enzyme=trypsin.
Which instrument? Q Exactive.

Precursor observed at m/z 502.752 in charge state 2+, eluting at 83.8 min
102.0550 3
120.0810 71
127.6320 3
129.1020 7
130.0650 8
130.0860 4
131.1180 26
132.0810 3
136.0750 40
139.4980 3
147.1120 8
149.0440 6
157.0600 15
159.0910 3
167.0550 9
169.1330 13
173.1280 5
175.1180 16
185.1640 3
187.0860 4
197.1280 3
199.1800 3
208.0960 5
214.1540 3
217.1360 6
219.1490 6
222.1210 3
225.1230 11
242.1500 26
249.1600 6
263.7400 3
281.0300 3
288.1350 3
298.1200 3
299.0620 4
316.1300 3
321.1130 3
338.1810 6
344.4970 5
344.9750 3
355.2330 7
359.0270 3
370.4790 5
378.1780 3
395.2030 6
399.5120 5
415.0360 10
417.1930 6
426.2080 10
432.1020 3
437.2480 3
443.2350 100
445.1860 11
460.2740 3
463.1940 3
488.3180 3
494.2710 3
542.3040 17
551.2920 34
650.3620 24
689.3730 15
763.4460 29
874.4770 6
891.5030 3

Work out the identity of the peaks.
y1 at 175.1180, y4 at 443.2350, y4++ at 222.1210, y5 at 542.3040, y6 at 689.3730, b2 at 316.1300, b3 at 463.1940, y4-NH3 at 426.2080, b2-H2O at 298.1200, b3-H2O at 445.1860, a1 at 102.0550, a2 at 288.1350, immonium F at 120.0810, immonium W at 159.0910

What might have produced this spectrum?
EWFVPGNR - 0.99
Probably mixed in: LQLVGVGYR, 2+, precursor 502.80. Ions: b2 at 242.1500, y2 at 338.1810, b3 at 355.2330, y3 at 395.2030, y4 at 494.2710, y5 at 551.2920, y6 at 650.3620, y7 at 763.4460, y8 at 891.5030